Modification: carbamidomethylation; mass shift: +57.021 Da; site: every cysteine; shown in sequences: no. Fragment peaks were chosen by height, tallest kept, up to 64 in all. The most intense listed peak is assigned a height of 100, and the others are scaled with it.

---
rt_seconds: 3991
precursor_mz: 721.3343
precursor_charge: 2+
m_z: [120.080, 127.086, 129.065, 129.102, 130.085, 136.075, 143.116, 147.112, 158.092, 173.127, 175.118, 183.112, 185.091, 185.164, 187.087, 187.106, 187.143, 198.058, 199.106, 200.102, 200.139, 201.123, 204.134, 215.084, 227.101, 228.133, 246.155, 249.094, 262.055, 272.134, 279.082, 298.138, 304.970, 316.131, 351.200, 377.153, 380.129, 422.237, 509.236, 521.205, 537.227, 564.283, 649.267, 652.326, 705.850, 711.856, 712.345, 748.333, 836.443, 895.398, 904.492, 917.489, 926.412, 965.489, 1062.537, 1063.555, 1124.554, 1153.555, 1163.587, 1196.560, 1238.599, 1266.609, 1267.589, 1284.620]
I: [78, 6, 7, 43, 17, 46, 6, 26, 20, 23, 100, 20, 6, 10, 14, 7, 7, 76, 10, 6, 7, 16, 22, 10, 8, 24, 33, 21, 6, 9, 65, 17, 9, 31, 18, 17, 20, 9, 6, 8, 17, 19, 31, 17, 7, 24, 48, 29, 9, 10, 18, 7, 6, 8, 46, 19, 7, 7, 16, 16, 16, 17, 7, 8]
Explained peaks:
F immonium	120.080
y1-H2O	129.102
y1-NH3	130.085
y1	147.112
y2-NH3	187.106
y2	204.134
b2-CH4SO	215.084
b2	279.082
PEA internal	298.138
b3-CH4SO	316.131
y3	351.200
b3	380.129
y4	422.237
y6	652.326
y8	836.443
y9	965.489
y10	1062.537
y11	1163.587
Possible sequences:
#1 MM[+15.9949]TPEALTEAFGK, very likely
#2 M[+15.9949]MTPEALTEAFGK, long shot
Modified residues: oxidation on M2
Precursor error: -6.1 ppm
Bond coverage: 9 of 12
Observed mass: 1440.654 Da
Order taken from the database: M1-M2, A6-L7, T8-E9

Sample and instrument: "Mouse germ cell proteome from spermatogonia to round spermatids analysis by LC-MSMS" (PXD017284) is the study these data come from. The sample material stems from Mus musculus. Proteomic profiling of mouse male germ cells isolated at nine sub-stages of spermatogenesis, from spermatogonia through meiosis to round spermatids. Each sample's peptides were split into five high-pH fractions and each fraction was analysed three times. Sample details: material: male germ cells; fraction: fraction 3. Proteins were proteolysed with trypsin. Mass spectrometer Q Exactive HF, fragmentation HCD.